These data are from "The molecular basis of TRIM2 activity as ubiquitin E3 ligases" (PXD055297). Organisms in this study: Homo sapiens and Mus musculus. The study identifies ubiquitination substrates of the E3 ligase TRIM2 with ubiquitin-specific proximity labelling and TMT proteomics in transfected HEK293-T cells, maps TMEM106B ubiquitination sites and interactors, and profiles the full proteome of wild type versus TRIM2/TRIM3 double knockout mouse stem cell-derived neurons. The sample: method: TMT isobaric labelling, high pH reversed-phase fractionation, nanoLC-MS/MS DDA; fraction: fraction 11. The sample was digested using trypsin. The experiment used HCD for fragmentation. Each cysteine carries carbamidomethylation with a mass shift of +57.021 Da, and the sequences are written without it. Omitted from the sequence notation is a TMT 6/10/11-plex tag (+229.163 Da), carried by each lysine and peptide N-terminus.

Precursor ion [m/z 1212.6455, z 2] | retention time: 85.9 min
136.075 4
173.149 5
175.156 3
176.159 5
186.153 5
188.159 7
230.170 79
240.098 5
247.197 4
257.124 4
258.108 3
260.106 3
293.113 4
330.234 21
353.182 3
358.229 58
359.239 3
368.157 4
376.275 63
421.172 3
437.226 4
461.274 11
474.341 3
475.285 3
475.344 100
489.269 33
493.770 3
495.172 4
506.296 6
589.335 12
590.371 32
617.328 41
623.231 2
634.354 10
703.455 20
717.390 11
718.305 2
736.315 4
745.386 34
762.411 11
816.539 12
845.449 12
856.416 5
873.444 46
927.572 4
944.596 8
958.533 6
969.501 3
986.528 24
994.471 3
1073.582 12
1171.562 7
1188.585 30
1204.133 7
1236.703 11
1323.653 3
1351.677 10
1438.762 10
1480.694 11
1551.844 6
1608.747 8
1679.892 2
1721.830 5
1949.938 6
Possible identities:
#1 QMQQQLSDYEQLLDVK [99%]
Theoretical neutral mass: 2423.2772 Da; Mass error: -0.3 ppm; Intensity explained: 87%; Cleavages seen: 13 of 15; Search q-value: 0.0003; From protein: Lamin-B1 (Lmnb1, P14733); Peptide ends: one end was not made by the enzyme; Residues whose order the peaks leave open: S7-D8, Y9-E10
Peak identities: 376.275 is y1 | 475.344 is y2 | 590.371 is y3 | 703.455 is y4 | 816.539 is y5 | 944.596 is y6 | 1236.703 is y8 | 1438.762 is y10 | 1551.844 is y11 | 1679.892 is y12 | 358.229 is b1 | 489.269 is b2 | 617.328 is b3 | 745.386 is b4 | 873.444 is b5 | 986.528 is b6 | 1188.585 is b8 | 1480.694 is b10 | 1608.747 is b11 | 1721.830 is b12 | 1949.938 is b14 | 927.572 is y6-NH3 | 856.416 is b5-NH3 | 969.501 is b6-NH3 | 1171.562 is b8-NH3 | 330.234 is a1 | 461.274 is a2 | 589.335 is a3 | 717.390 is a4 | 845.449 is a5 | 958.533 is a6 | 1204.133 is precursor-NH3 2+ | 240.098 is internal-EQ-H2O | 257.124 is internal-QQ | 258.108 is internal-EQ | 260.106 is internal-MQ | 293.113 is internal-YE | 421.172 is internal-YEQ | 495.172 is internal-SDYE | 136.075 is immonium Y | 230.170 is intact tag